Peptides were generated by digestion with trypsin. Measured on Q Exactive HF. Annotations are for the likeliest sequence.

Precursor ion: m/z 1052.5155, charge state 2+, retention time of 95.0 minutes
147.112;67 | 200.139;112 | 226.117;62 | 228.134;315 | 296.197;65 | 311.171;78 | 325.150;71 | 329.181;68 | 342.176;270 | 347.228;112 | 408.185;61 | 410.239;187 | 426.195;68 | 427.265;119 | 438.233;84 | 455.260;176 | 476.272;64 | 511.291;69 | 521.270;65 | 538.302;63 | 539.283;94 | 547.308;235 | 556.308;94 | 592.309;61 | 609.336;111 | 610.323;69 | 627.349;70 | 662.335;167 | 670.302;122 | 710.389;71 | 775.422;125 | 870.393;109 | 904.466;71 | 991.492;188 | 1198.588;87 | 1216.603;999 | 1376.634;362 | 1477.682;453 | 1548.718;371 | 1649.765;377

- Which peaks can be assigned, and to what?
  1216.603 is y11, 1477.682 is y13, 1649.765 is y15, 1548.718 is y14, 1376.634 is y12, 228.134 is b3, 342.176 is b4, 547.308 is y5, 991.492 is y9, 455.260 is b5, 662.335 is y6, 775.422 is y7, 670.302 is internal-PQSELD, 427.265 is a5, 200.139 is a3, 347.228 is y3, 609.336 is b7-H2O, 539.283 is b6-NH3, 556.308 is b6, 1198.588 is y11-H2O, 438.233 is b5-NH3, 311.171 is internal-NLT-H2O, 325.150 is b4-NH3, 710.389 is b8-H2O, 904.466 is y8, 627.349 is b7, 610.323 is b7-NH3, 329.181 is internal-NLT, 147.112 is y1, 476.272 is y4, 538.302 is b6-H2O, 226.117 is internal-PQ

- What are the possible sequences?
  GGINLTATC[Carbamidomethyl]PQSELDAETVK
How sure: near certain, 99%

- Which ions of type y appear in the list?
  y1, y3, y4, y5, y6, y7, y8, y9, y11, y12, y13, y14 and y15.